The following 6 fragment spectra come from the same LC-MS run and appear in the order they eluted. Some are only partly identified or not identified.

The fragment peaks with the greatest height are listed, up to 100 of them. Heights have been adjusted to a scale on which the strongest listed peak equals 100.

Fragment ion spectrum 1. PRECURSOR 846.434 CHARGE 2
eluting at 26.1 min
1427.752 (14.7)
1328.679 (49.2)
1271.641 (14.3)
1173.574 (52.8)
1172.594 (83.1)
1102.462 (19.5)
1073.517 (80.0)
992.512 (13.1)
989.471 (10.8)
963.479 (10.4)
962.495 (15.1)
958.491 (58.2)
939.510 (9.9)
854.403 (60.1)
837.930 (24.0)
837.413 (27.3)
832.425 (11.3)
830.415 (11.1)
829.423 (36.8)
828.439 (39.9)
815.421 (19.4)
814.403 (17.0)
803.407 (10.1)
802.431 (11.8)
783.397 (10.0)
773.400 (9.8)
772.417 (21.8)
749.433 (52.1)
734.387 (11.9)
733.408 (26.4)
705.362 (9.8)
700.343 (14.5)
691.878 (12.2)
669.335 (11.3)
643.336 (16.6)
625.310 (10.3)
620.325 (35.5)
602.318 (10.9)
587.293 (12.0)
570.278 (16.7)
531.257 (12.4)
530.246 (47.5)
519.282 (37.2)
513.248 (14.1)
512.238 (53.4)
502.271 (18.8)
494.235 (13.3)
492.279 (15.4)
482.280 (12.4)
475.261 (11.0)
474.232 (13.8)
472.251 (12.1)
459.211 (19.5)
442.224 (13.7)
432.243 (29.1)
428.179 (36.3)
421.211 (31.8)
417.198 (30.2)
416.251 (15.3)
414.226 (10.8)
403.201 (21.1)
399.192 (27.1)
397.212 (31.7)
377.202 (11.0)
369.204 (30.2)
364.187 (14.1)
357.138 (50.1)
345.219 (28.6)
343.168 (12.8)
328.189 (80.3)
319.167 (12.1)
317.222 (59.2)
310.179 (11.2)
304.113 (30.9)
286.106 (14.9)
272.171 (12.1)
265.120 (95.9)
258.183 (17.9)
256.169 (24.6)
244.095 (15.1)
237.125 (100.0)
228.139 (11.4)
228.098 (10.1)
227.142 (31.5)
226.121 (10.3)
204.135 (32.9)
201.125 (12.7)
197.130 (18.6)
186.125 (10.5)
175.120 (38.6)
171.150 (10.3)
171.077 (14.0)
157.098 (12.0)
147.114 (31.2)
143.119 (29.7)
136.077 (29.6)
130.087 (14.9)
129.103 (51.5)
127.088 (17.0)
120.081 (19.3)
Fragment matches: -
Assignment: no confident match

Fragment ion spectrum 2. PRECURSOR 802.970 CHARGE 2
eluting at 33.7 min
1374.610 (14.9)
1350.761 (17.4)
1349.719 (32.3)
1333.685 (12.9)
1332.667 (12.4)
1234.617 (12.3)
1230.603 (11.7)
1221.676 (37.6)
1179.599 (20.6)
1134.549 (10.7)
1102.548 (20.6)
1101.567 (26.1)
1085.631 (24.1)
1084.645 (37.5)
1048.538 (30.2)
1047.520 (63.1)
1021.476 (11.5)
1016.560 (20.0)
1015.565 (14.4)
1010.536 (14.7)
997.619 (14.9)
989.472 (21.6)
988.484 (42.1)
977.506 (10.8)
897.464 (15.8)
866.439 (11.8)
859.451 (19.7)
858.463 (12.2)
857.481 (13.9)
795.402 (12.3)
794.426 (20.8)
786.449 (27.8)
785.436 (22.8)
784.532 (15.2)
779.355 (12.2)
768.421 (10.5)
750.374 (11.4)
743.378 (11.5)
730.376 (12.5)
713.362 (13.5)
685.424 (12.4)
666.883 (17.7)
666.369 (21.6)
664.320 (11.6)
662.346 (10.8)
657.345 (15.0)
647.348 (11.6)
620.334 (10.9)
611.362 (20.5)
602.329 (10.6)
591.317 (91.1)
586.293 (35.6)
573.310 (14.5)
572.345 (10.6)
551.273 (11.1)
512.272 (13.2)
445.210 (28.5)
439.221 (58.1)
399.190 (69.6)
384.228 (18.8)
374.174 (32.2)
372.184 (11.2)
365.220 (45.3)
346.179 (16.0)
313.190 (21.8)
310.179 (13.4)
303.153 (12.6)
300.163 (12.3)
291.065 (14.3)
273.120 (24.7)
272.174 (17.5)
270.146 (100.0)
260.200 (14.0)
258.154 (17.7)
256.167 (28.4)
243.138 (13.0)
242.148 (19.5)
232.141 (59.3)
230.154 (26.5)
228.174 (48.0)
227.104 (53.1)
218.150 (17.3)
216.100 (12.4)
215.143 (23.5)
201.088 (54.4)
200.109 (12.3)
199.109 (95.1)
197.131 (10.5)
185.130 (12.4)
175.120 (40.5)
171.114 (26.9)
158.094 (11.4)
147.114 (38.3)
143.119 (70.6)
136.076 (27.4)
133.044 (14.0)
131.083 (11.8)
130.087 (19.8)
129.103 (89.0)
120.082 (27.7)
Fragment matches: y1 +R at 175.120, y2 +G at 232.141, y5 +NLI at 572.345, y6 +I at 685.424, y9 +NVV at 997.619, y10 +S at 1084.645, y11^2+ +H at 611.362, b2 +(+57.02)-VV at 256.167, b3 +Q at 384.228, y1-17 at 158.094, y12-18^2+ at 666.369, y12-17^2+ at 666.883, b9-18 at 1015.565, b9-17 at 1016.560, a1 at 129.103, a2 at 228.174
Assignment: (+57.02)-VVQHSNVVINLIGR
Posterior probability: 45%

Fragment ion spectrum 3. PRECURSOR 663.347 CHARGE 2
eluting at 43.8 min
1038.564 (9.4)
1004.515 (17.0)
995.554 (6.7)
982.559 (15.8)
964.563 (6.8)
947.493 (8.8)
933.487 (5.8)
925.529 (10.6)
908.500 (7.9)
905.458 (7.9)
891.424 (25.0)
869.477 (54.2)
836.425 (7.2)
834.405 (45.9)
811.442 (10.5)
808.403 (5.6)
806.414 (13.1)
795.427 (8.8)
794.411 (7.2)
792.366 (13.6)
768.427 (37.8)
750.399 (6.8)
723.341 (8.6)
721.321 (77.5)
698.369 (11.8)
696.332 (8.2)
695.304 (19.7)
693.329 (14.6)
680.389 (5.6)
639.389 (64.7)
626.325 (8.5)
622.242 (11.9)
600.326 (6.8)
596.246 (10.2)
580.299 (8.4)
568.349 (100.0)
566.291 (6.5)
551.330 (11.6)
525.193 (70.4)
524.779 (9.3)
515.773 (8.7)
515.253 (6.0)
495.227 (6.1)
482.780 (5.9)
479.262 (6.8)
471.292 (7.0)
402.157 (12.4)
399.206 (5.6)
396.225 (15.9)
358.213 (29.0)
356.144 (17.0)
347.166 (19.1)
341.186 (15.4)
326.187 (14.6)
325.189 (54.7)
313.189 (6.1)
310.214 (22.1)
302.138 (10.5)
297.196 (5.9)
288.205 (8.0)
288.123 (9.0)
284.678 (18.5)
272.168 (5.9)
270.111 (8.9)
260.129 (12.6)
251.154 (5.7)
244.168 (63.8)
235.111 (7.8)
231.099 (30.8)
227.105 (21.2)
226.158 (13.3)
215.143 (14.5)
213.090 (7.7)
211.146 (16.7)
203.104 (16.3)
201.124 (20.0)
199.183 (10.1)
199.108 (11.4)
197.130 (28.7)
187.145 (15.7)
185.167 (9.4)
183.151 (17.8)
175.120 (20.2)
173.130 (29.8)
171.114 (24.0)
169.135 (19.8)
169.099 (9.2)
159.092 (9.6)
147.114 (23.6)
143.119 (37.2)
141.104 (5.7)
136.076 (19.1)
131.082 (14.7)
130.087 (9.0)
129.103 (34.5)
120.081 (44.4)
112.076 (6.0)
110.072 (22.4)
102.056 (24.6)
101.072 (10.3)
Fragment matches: y1 +K at 147.114, y2 +P at 244.168, y6 at 698.369, y7 +L at 811.442, y9 +NL at 1038.564, b2 +(+57.02)-TE at 288.123, b3 +N at 402.157, b4 +L at 515.253, y1-18 at 129.103, y1-17 at 130.087, y2-18 at 226.158, y7-17 at 794.411, b2-18 at 270.111, a1 at 131.082, a2 at 260.129, imm(E) at 102.056, imm(F) at 120.081, imm(Y) at 136.076
Assignment: (+57.02)-TENLLGSYFPK
Posterior probability: 35%
Next best: TE(+57.02)NLLGSYFPK 5%

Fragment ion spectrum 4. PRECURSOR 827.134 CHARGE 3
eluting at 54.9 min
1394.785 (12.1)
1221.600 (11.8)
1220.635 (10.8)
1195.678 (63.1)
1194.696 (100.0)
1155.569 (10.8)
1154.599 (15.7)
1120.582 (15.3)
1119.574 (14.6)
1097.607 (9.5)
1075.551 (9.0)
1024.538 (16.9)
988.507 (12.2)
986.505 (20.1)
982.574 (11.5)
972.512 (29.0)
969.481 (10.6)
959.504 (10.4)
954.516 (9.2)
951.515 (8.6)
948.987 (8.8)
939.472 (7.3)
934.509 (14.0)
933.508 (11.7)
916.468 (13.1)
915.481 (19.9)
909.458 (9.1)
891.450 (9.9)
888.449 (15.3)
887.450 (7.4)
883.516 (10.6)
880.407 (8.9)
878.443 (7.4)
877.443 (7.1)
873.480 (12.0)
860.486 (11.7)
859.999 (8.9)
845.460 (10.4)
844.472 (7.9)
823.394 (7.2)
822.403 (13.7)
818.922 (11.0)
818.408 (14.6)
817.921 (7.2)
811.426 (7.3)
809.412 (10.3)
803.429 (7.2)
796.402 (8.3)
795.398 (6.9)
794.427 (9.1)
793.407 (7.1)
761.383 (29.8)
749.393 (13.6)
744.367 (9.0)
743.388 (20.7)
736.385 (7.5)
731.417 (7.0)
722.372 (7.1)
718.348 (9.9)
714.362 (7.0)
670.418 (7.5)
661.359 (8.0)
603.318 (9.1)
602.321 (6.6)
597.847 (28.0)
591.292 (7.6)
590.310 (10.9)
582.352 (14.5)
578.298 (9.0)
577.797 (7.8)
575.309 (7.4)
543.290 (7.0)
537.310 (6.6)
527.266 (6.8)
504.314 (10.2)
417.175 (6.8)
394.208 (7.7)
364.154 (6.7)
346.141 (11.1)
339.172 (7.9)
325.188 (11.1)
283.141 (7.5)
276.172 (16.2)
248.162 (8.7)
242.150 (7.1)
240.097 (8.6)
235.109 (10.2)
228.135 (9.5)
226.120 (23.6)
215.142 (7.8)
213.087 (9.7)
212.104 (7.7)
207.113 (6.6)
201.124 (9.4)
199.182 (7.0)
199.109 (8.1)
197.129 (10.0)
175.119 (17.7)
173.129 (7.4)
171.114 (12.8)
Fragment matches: y6 at 670.418, y11 at 1194.696, y11^2+ at 597.847, y13 +SI at 1394.785, y16^2+ +PQV at 859.999, y21^2+ at 1097.607, b2 +TP at 199.109, b6 at 603.318, b8 +SA at 761.383, b10 +PQ at 986.505, b10-17 at 969.481, b12-18 at 1154.599, b12-17 at 1155.569, a2 at 171.114, int PQV at 325.188
Assignment: TPSFGISAPQVSIPDVNVNLK(+14.02)GPK
Posterior probability: 30%

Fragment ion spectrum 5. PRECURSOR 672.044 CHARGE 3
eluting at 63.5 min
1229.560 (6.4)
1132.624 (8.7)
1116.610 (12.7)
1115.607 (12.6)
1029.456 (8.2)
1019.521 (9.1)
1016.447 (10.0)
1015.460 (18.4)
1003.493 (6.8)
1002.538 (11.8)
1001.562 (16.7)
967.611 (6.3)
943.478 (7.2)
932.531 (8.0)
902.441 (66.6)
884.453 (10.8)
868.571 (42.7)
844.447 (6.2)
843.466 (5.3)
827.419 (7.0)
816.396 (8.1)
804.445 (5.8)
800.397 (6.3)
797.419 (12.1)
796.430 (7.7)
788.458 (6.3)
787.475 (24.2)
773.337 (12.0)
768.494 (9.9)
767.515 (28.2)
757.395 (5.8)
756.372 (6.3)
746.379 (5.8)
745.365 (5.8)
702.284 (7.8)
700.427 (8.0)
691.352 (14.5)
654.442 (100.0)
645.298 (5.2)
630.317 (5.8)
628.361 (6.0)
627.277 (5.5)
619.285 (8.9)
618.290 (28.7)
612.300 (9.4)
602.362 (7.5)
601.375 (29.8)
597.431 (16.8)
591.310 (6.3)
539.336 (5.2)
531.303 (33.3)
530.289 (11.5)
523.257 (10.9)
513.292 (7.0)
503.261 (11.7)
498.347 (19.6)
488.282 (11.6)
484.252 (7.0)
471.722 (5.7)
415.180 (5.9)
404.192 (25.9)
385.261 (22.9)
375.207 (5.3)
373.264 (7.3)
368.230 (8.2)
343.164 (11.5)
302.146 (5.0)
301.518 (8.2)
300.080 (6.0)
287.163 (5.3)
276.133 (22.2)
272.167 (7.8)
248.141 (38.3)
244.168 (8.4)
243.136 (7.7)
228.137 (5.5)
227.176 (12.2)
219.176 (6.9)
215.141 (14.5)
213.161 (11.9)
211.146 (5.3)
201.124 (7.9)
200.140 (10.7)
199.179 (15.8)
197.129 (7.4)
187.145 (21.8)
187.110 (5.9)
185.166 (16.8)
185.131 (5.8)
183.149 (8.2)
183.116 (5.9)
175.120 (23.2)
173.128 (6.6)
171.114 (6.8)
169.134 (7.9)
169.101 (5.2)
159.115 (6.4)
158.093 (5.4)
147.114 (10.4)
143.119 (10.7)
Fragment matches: y1 +R at 175.120, y3 +PL at 385.261, y4 +L at 498.347, y6 +GV at 654.442, y7 +L at 767.515, y8 +T at 868.571, y9 +V at 967.611, b2 +(+57.02)-AF at 276.133, b3 +Q at 404.192, b4 +V at 503.261, b5 +D at 618.290, b7 +PT at 816.396, y1-17 at 158.093, y3-17 at 368.230, b10-18 at 1029.456, b12-18 at 1229.560, a2 at 248.141, int QVD at 343.164, int FQV at 375.207
Assignment: (+57.02)-AFQVDPTSGSVTLGVLPLR
Posterior probability: 70%

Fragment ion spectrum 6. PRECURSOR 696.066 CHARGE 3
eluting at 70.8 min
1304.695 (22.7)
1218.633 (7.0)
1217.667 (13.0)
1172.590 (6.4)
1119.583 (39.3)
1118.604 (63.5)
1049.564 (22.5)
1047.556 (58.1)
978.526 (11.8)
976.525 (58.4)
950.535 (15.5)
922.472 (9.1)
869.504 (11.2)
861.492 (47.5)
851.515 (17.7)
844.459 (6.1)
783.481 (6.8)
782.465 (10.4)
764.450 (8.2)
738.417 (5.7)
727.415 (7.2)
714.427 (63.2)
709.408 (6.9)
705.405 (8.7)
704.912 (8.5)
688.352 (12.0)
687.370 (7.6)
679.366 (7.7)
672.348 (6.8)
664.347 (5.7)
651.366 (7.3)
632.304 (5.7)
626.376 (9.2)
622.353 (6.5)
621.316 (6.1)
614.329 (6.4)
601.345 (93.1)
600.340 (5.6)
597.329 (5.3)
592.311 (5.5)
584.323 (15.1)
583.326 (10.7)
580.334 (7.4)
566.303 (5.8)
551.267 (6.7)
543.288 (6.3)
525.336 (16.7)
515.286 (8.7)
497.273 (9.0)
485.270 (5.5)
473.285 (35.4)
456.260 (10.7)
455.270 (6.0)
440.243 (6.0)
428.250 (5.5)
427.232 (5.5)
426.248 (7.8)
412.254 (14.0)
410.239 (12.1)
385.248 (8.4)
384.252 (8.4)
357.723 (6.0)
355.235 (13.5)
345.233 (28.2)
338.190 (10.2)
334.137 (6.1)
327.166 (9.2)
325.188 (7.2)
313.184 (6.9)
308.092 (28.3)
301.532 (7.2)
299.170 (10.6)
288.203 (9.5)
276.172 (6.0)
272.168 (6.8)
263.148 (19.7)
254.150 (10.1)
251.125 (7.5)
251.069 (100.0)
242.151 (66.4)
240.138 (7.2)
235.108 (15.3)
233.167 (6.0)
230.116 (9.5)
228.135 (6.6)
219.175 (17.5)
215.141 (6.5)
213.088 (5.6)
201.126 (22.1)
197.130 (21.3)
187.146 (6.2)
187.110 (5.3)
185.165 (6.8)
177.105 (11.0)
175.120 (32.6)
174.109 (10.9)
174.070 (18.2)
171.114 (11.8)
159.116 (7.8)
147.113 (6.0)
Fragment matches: -
Assignment: unidentified

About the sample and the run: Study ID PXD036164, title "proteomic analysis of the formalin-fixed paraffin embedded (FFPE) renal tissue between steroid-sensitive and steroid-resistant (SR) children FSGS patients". Sample: Homo sapiens. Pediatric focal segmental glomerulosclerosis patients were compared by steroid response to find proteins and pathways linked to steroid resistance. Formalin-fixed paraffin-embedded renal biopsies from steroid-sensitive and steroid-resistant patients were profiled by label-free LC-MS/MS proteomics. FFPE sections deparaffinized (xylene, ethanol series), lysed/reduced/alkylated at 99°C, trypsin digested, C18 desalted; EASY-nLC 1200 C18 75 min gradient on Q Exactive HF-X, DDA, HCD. Experimental condition: material: kidney biopsy, formalin-fixed paraffin-embedded; clinical group: focal segmental glomerulosclerosis (children). The sample was digested using trypsin. The spectra were recorded with HCD fragmentation.